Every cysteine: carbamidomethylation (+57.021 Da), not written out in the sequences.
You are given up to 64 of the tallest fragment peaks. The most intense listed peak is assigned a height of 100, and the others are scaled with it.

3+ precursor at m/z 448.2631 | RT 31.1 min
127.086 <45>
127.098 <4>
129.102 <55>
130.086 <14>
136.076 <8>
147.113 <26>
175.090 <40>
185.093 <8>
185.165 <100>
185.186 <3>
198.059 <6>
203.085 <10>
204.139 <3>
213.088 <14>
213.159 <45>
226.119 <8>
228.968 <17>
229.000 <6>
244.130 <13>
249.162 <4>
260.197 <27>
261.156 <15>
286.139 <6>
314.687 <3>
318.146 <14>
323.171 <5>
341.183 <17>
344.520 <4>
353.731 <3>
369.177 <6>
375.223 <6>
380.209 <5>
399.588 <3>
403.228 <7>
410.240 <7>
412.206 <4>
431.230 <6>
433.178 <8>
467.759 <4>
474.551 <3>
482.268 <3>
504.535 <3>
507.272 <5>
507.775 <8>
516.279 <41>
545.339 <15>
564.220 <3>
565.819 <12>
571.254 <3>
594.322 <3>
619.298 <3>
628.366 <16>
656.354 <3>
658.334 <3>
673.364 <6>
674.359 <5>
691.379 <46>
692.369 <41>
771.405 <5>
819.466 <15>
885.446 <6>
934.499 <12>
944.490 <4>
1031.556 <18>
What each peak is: 147.11 [y1 +K], 261.16 [y2 +N], 594.32 [y5 +GYL], 691.38 [y6 +P], 819.47 [y7 +K], 410.24 [y7++], 934.50 [y8 +D], 467.76 [y8++], 1031.56 [y9 +P], 516.28 [y9++], 344.52 [y9+++], 565.82 [y10++ +V], 213.16 [b2 +VI], 129.10 [y1-H2O], 130.09 [y1-NH3], 244.13 [y2-NH3], 674.36 [y6-NH3], 507.27 [y9-H2O++], 185.17 [a2], 185.09 [int. PD-CO], 213.09 [int. PD], 318.15 [int. PGY], 341.18 [int. PDK], 431.23 [int. PGYL], 136.08 [Imm-Y]
Top candidate: VIVPDKPGYLNK, 99%
Monoisotopic mass: 1341.7656 Da
Mass error: +1.4 ppm
Explained intensity: 59%
Bond coverage: 8 of 11
Residues whose order the peaks leave open: V1-I2, G8-L10

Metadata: The sample: organism: Metallosphaera javensis; material: whole cells; treatment: none (host monoculture). Protein digestion was performed with trypsin. The instrument in this experiment was Orbitrap Exploris 480; ions were fragmented by HCD.